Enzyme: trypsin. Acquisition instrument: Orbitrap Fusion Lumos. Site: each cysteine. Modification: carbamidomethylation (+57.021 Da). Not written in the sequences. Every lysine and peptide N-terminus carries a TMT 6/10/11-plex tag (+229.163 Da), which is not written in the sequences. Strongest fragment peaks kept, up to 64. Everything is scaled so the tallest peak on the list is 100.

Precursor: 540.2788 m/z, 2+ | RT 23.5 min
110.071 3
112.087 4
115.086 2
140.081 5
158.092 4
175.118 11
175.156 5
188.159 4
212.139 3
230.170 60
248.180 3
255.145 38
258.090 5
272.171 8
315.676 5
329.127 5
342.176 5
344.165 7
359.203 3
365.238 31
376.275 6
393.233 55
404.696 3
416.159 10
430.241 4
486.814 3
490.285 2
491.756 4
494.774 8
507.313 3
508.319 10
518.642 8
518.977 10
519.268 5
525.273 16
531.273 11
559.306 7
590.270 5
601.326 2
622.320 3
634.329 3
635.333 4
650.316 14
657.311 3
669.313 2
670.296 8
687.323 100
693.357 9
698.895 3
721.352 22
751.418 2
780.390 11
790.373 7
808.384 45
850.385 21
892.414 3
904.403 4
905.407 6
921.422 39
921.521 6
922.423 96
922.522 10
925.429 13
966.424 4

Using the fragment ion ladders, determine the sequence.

Precursor neutral mass is 1078.543 Da (m/z 540.2788, charge state 2+).

The y-ion series, read from the C-terminus, with a start of 19.018 (water plus a proton):
y1 175.118: +156.100 = R
y2 272.171: +97.053 = P
y3 359.203: +87.032 = S
y4 430.241: +71.038 = A
y5 590.270: +160.029 = C(+57.02)
y6 687.323: +97.053 = P
Delta mass, final y ion to intact peptide (MH+): 392.23 = Y with the terminal +229.16

b series, read from the N-terminus, beginning at a proton (1.007):
b1 393.233: +392.226 = Y with the terminal +229.16
b2 490.285: +97.052 = P
b3 650.316: +160.031 = C(+57.02)
b4 721.352: +71.036 = A
b5 808.384: +87.032 = S
Subtract the last b ion from the whole peptide (MH+, less water): 253.16 = a gap that fits P + R (order open)

YPCASPR is the matched peptide, and its calculated mass is 1078.543 Da.

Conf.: high, 99%
Ions assigned: imm R-NH3 (112.087), y1-NH3 (158.092), y1 (175.118), cleaved tag (230.170), y2-NH3 (255.145), int. PC (258.090), y2 (272.171), int. PCA (329.127), y3-NH3 (342.176), y6^2 (344.165), y3 (359.203), a1 (365.238), b1 (393.233), int. PCAS (416.159), y4 (430.241), b2 (490.285), p-H2O^2 (531.273), y5 (590.270), a3 (622.320), b3 (650.316), y6-H2O (669.313), y6-NH3 (670.296), y6 (687.323), a4 (693.357), b4 (721.352), a5 (780.390), b5-H2O (790.373), b5 (808.384)